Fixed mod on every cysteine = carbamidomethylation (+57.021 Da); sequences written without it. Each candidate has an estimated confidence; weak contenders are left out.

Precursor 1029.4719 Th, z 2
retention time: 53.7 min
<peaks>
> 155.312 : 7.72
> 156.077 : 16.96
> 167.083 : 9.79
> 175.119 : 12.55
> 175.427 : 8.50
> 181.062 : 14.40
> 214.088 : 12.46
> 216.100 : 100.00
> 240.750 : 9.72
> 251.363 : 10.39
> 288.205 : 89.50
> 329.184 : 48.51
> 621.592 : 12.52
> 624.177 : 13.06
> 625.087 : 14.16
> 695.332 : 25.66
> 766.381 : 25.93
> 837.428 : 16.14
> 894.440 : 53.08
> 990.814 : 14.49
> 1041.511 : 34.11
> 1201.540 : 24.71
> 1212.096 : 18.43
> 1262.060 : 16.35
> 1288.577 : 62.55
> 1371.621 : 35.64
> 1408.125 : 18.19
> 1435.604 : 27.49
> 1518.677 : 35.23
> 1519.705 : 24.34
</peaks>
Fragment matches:
y1	175.12
b2	216.10
y2	288.21
b3	329.18
y5	695.33
y6	766.38
y7	837.43
y8	894.44
y9	1041.51
y10	1201.54
y11	1288.58
y12	1435.60
y13-CH4SO	1518.68
Ranking:
- SQLFFM[+15.9949]SCFGAAYEDLR (99%)
Mods: oxidation on M6
Chemical formula: C92H132N22O28S2
Calculated monoisotopic mass: 2056.9023 Da
Precursor mass error: +13.1 ppm
Explained intensity: 68%
Cleavages seen: 12 of 16
Taxon: Influenza B

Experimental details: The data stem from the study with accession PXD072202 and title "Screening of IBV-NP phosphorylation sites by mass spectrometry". Species in the dataset: Influenza B virus and Influenza B virus (B/Yamanashi/61/2008). The study asks how the cellular phosphatase PPM1G regulates influenza virus nucleoprotein (NP) phosphorylation, polymerization and degradation during viral replication. This dataset is a single in-gel digest run used to map phosphorylation sites on influenza B virus NP. Gel band excised, destained, reduced with DTT, alkylated with iodoacetamide, digested overnight with trypsin; peptides extracted with 50% acetonitrile/0.5% formic acid, dried, redissolved in 0.1% formic acid; analysed on a Q Exactive. Conditions of this sample: strain: B/Yamanashi/61/2008; extract: in-gel tryptic digest. Proteins were digested with trypsin. What were the spectra measured on? Q Exactive.